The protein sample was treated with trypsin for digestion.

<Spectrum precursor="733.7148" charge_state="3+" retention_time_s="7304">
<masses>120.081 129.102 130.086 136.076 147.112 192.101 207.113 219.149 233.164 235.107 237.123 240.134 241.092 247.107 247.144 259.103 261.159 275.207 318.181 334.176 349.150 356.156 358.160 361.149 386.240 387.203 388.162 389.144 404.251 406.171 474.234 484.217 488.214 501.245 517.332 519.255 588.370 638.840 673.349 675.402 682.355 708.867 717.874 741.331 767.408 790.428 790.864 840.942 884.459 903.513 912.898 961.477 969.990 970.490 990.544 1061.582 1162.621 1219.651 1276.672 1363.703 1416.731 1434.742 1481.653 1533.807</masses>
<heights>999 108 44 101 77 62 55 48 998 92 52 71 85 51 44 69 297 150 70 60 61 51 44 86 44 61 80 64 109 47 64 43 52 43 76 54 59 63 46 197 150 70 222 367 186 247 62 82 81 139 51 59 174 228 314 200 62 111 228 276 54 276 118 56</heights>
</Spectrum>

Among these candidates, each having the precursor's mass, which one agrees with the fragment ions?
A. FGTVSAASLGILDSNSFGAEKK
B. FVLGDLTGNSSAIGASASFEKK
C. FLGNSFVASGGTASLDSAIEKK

FLGNSFVASGGTASLDSAIEKK, option C.

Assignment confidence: almost certain
Assigned peaks:
ion	m/z
imm F	120.081
y1-H2O	129.102
y1-NH3	130.086
y1	147.112
int. SF-CO	207.113
int. FV-CO	219.149
a2	233.164
int. SF	235.107
int. GNS-H2O	241.092
int. FV	247.144
int. GNS	259.103
b2	261.159
y2	275.207
b3	318.181
int. SFV	334.176
int. NSF	349.150
y3-H2O	386.240
y7-NH3++	387.203
y3	404.251
int. GNSF	406.171
b5-H2O	501.245
y4	517.332
b5	519.255
y5	588.370
y13++	638.840
y14-H2O++	673.349
y6	675.402
y14++	682.355
y15-H2O++	708.867
y15++	717.874
y16++	767.408
y7	790.428
y17++	840.942
y18++	884.459
y8	903.513
y20-NH3++	961.477
y20++	969.990
y20++ iso1	970.490
y9	990.544
y10	1061.582
y11	1162.621
y12	1219.651
y13	1276.672
y14	1363.703
y15-H2O	1416.731
y15	1434.742
y16	1533.807